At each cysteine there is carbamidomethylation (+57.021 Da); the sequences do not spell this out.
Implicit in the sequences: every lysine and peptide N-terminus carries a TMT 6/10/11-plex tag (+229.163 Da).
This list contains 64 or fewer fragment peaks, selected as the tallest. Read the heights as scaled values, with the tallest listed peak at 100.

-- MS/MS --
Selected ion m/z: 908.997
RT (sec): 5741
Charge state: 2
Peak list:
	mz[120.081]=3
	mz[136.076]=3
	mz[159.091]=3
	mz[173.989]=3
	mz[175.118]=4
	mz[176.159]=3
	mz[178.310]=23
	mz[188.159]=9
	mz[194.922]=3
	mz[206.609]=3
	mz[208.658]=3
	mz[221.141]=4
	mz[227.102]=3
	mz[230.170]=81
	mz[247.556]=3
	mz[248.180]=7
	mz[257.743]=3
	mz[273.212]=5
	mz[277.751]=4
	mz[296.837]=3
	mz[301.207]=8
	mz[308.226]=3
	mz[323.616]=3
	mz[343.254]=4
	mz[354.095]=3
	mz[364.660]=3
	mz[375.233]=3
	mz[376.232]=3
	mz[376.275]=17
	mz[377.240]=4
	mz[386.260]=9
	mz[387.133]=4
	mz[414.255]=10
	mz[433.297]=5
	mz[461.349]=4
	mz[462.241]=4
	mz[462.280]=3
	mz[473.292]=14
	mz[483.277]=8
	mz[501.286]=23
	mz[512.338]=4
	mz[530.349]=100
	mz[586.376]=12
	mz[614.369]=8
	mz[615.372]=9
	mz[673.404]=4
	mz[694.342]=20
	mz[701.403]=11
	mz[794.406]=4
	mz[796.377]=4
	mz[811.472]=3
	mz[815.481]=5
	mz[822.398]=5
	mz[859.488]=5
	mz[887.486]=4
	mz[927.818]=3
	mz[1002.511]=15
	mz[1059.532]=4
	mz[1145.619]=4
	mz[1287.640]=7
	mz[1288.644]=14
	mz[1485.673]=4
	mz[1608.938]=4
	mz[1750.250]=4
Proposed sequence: PSSISWDGLDPGK (0.99)
Intensity explained: 62%
Bond coverage: 10 of 12
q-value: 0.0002
From protein: Phosphatidylethanolamine-binding protein 1 (Pebp1, P70296)
Protein positions: 50-62
Taxon: Mus musculus
Order taken from the database: P1-S2, L9-D10
Assignments:
376.275  y1
433.297  y2
530.349  y3
815.481  y6
414.255  b2
501.286  b3
614.369  b4
701.403  b5
887.486  b6
1002.511  b7
1059.532  b8
1287.640  b10
512.338  y3-H2O
483.277  b3-H2O
386.260  a2
473.292  a3
586.376  a4
673.404  a5
859.488  a6
159.091  W immonium
230.170  tag ion

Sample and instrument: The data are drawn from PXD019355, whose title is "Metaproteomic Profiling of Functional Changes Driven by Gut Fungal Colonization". The sample was obtained from Mus musculus. Recorded for this sample: material: jejunal tissue. Enzyme used for proteolysis: trypsin. Spectra were acquired by HCD fragmentation; the instrument was Orbitrap Fusion Lumos.